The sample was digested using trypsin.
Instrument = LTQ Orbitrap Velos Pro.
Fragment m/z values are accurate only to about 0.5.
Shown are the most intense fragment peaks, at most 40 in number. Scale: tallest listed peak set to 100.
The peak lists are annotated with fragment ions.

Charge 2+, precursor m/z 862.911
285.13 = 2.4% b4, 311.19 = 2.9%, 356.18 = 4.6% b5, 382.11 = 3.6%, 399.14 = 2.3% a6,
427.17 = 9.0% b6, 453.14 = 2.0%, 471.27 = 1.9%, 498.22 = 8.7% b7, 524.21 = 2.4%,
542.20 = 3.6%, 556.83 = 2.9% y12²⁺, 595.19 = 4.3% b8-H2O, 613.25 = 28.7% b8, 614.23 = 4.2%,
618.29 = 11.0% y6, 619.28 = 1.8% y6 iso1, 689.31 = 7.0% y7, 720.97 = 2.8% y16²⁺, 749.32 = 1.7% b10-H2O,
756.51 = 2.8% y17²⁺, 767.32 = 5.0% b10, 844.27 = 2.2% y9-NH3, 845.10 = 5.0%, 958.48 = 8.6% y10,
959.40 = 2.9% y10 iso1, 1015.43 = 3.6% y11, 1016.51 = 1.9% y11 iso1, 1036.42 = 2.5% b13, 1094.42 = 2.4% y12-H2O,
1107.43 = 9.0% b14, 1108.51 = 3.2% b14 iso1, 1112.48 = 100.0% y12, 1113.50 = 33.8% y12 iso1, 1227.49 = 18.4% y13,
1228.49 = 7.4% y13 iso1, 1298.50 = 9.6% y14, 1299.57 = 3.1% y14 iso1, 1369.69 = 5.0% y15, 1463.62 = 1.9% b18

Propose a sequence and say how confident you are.
AAAAAAADPGPGDAPTSASR, probability 99%

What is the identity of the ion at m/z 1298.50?
m/z 1298.50 is due to y14, that is, the last 14 residues (ADPGPGDAPTSASR), charge 1+.

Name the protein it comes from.
Bifunctional NAD(P)H-hydrate repair enzyme (nnr, A0A5R1Z6B3), residues 442 to 461.

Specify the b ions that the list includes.
b4, b5, b6, b7, b8, b10, b13, b14 and b18.